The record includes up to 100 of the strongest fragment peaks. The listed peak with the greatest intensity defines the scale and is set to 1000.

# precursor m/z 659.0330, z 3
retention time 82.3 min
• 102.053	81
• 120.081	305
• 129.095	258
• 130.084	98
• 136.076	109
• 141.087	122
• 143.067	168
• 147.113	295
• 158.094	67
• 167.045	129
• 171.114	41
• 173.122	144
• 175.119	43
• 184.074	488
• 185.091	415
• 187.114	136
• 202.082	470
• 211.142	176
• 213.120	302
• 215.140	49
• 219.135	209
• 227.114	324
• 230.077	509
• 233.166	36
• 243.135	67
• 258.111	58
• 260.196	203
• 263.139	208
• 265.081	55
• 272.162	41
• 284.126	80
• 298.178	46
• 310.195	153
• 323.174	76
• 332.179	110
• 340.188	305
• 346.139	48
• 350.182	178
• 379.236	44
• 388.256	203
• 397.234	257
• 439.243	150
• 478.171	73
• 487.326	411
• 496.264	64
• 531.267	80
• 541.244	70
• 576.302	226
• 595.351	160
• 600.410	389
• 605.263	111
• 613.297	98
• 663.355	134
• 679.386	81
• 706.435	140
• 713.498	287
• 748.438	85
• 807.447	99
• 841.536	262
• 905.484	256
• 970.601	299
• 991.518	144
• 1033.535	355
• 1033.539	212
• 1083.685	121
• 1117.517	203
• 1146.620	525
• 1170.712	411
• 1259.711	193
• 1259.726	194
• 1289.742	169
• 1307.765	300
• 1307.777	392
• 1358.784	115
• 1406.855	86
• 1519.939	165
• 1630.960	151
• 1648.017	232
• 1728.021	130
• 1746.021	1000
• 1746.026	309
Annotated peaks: 147.113 y(1) +K, 260.196 y(2) +I, 388.256 y(3) +Q, 487.326 y(4) +V, 600.410 y(5) +L, 713.498 y(6) +L, 841.536 y(7) +Q, 970.601 y(8) +E, 1083.685 y(9) +I, 1170.712 y(10) +S, 1307.765 y(11) +H, 1406.855 y(12) +V, 1519.939 y(13) +L, 1746.021 y(15) +PE, 230.077 b(2) +ND, 130.084 y(1)-17, 1289.742 y(11)-18, 1630.960 y(14)-18, 1728.021 y(15)-18, 1117.517 b(10)-17, 202.082 a(2), 340.188 internal PEL
Peptide: NDPELVHSIEQLLVQIK (0.99)
PTMs: none
Calculated monoisotopic mass: 1974.0786 Da
Mass error: -0.7 ppm
Bonds covered: 14 of 16
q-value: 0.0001
Residues the ladder does not order: N1-D2, P3-E4

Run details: Digestion: trypsin.